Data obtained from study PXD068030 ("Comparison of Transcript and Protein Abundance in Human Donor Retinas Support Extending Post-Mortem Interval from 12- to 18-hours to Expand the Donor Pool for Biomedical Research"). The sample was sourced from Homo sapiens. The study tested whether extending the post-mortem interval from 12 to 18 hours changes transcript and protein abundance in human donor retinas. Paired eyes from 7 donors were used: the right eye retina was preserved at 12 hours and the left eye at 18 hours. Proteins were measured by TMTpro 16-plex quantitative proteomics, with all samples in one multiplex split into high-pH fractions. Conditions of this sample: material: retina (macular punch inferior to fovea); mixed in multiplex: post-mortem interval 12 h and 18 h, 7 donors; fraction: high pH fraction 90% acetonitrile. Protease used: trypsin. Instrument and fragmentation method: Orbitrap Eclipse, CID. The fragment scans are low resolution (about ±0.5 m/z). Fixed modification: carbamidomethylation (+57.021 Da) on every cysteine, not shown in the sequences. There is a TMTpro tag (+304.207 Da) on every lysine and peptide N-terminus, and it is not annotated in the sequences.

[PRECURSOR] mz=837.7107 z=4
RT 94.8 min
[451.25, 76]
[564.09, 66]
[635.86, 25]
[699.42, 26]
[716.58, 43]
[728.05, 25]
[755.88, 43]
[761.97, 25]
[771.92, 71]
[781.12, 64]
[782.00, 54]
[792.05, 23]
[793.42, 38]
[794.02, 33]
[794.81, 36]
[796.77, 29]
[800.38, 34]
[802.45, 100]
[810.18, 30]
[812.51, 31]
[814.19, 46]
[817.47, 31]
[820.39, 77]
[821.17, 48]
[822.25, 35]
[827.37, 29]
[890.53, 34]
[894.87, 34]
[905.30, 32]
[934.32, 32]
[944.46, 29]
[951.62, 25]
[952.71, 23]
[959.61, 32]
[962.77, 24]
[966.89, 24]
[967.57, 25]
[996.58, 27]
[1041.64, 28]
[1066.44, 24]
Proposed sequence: DMETIGFAVYEVPPELVGQPAVHLK (high, 90%)
Mass error: +0.1 ppm
Matched intensity: 20%
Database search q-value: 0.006
From protein: Calpain-1 catalytic subunit (CAPN1, P07384)
Position in protein: 437-461
Precursor neutral mass: 3346.814 Da
Order not shown by the fragments: D1-T4, I5-E11, V12-P13, P14-A21, V22-H23
Peak labels:
  451.25 y1
  564.09 y2
  781.12 b4
  796.77 y12^2+
  800.38 y4
  894.87 y14^2+